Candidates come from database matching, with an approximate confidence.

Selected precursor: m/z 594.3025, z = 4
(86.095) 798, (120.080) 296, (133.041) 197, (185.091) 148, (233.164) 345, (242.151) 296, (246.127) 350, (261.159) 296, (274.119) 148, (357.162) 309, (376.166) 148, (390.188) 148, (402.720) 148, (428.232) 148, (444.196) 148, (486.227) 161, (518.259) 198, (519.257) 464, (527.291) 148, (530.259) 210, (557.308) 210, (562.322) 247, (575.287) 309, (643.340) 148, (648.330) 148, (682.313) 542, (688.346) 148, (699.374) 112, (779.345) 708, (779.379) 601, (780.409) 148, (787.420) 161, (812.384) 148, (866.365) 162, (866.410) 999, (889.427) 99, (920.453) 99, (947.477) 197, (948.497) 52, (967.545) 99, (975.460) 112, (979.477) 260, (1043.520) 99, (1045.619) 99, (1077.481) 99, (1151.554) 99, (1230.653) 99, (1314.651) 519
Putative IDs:
* LFADAGLVC(+57.02)ITSFISPYTQDR (confident)
PTMs: carbamidomethylation on C9
Error: +5.6 ppm
Organism: Homo sapiens
Precursor neutral mass: 2373.181 Da
Order not shown by the fragments: L1-F2, A3-A5, L7-V8, T11-F13, T18-R21
Ions assigned:
(86.095) 798 [immonium L/I], (120.080) 296 [immonium F], (133.041) 197 [unknown], (185.091) 148 [internal SP], (233.164) 345 [a2+], (242.151) 296 [internal AGL], (246.127) 350 [unknown], (261.159) 296 [b2+], (274.119) 148 [unknown], (357.162) 309 [unknown], (376.166) 148 [unknown], (390.188) 148 [y6++], (402.720) 148 [unknown], (428.232) 148 [unknown], (444.196) 148 [unknown], (486.227) 161 [unknown], (518.259) 198 [b5+], (519.257) 464 [y4+], (527.291) 148 [unknown], (530.259) 210 [unknown], (557.308) 210 [unknown], (562.322) 247 [unknown], (575.287) 309 [b6+], (643.340) 148 [unknown], (648.330) 148 [unknown], (682.313) 542 [y5+], (688.346) 148 [unknown], (699.374) 112 [unknown], (779.345) 708 [unknown], (779.379) 601 [y6+], (780.409) 148 [unknown], (787.420) 161 [b8+], (812.384) 148 [unknown], (866.365) 162 [unknown], (866.410) 999 [y7+], (889.427) 99 [unknown], (920.453) 99 [y16-NH3++], (947.477) 197 [b9+], (948.497) 52 [unknown], (967.545) 99 [unknown], (975.460) 112 [unknown], (979.477) 260 [y8+], (1043.520) 99 [unknown], (1045.619) 99 [unknown], (1077.481) 99 [unknown], (1151.554) 99 [unknown], (1230.653) 99 [unknown], (1314.651) 519 [y11+]

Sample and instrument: Origin (species): Homo sapiens. Conditions of this sample: material: induced pluripotent stem cells; strain: 32R1-P32. Enzyme used for proteolysis: trypsin. The mass spectrometer used for acquisition was TripleTOF 5600.